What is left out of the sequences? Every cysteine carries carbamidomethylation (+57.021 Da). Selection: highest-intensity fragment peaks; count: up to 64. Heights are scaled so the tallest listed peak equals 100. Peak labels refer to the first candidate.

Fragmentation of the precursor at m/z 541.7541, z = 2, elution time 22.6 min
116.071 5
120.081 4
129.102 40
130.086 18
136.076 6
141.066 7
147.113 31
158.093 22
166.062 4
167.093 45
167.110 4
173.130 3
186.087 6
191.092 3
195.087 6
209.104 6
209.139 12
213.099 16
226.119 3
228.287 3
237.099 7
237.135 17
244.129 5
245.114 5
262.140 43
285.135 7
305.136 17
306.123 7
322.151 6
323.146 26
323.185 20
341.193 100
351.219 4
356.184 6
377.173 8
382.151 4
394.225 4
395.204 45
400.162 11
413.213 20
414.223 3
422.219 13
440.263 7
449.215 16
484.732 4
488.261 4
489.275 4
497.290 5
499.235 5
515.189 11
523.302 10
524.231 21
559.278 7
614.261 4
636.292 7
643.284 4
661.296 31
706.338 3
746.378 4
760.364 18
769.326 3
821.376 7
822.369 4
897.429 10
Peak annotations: y1 147.113 | y2 262.140 | y3 377.173 | y4 524.231 | y5 661.296 | y6 760.364 | y7 897.429 | y7++ 449.215 | y8++ 484.732 | b2 186.087 | b3 323.146 | b4 422.219 | b5 559.278 | b6 706.338 | b7 821.376 | y1-H2O 129.102 | y1-NH3 130.086 | y2-H2O 244.129 | y2-NH3 245.114 | y5-H2O 643.284 | y5-H2O++ 322.151 | b3-H2O 305.136 | b3-NH3 306.123 | a2 158.093 | internal AH 209.104 | internal HV-CO 209.139 | internal HV 237.135 | internal HF 285.135 | internal HFD 400.162 | internal VHFD 499.235 | internal HFDD 515.189 | F immonium 120.081
Peptide candidates: {"NAHVHFDDK": "high, 99%"}
Modified residues: none
Molecular formula: C47H67N15O15
Calculated mass: 1081.4941 Da
Backbone bonds with an ion: 8 of 8
Order not fixed by the main ion series: none

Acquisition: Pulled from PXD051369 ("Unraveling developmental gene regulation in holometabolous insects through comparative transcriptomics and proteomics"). The sample originates from Bombyx mori. Protease: trypsin. Acquisition: HCD on Orbitrap Exploris 480.